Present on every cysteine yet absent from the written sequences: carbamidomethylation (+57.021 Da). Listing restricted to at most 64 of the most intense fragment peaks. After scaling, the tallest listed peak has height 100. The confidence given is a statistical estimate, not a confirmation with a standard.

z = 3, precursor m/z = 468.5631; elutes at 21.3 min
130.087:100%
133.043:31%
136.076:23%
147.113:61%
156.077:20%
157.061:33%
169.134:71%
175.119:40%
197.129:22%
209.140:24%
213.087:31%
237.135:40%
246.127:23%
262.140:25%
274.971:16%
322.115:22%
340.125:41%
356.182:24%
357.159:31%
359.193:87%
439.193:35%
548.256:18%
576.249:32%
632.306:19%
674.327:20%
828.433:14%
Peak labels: 147.113 [y1 +K], 262.140 [y2 +D], 359.193 [y3 +P], 632.306 [y5 +CL], 828.433 [y7 +PV], 340.125 [b3 +SDH], 439.193 [b4 +V], 576.249 [b5 +H], 130.087 [y1-NH3], 322.115 [b3-H2O], 548.256 [a5], 169.134 [int PV-CO], 197.129 [int PV], 209.140 [int HV-CO], 213.087 [int PD], 237.135 [int HV], 357.159 [int PVC], 133.043 [imm. C(cam)]
Sequence: SDHVHPVCLPDK
Confidence: firm
Lower-ranked matches: none
Monoisotopic mass: 1402.6663 Da
Mass error: +0.8 ppm
Explained intensity: 78%
Protein match: Prothrombin (F2, F7BFJ1)
Protein positions: 475-486
Protein's organism: Equus caballus

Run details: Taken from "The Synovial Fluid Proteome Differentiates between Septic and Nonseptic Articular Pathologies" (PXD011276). Taxonomy: Equus caballus. The sample: material: synovial fluid; health: osteochondrosis; extract: ProteoMiner low-abundance protein enrichment, on-bead tryptic digest. Digestion: trypsin. Instrument of acquisition: Q Exactive.